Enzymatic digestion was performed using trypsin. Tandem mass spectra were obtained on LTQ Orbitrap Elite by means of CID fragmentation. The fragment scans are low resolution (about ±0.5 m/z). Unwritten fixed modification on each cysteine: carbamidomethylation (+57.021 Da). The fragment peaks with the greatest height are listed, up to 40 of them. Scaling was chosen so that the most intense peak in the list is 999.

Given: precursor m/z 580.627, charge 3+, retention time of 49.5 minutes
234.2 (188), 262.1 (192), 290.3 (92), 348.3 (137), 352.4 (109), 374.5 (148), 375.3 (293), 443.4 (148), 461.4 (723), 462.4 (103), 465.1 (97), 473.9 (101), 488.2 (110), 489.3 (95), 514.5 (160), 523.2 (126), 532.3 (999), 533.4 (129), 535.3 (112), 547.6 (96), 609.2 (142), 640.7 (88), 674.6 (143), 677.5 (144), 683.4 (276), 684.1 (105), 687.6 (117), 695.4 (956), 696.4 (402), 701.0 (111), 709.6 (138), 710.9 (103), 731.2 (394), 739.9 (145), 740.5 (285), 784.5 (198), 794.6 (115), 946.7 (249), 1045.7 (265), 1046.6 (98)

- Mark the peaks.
  374.5 (y3), 461.4 (y4), 532.3 (y5), 695.4 (y6), 348.3 (y6^2), 794.6 (y7), 683.4 (y12^2), 739.9 (y13^2), 262.1 (b2), 375.3 (b3), 488.2 (b4), 946.7 (b8), 473.9 (b8^2), 1045.7 (b9), 523.2 (b9^2), 640.7 (b11^2), 443.4 (y4-18), 465.1 (b8-18^2), 234.2 (a2), 731.2 (y13-18^2 or b6), 462.4 (y4 isotope), 533.4 (y5 isotope), 696.4 (y6 isotope), 1046.6 (b9 isotope)

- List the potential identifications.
  NFILDQTNVYASAQR (99%)

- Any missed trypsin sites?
  None were missed.

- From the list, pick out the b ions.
  b2, b3, b4, b8, b9 and b11.

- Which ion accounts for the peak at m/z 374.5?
  m/z 374.5, ion y3, the last 3 residues (AQR), charge 1+.

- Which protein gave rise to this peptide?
  Uncharacterized protein, isoform C (Dmel\CG30122, E1JGL8), residues 787 to 801 (other genes whose proteins hold it: 4).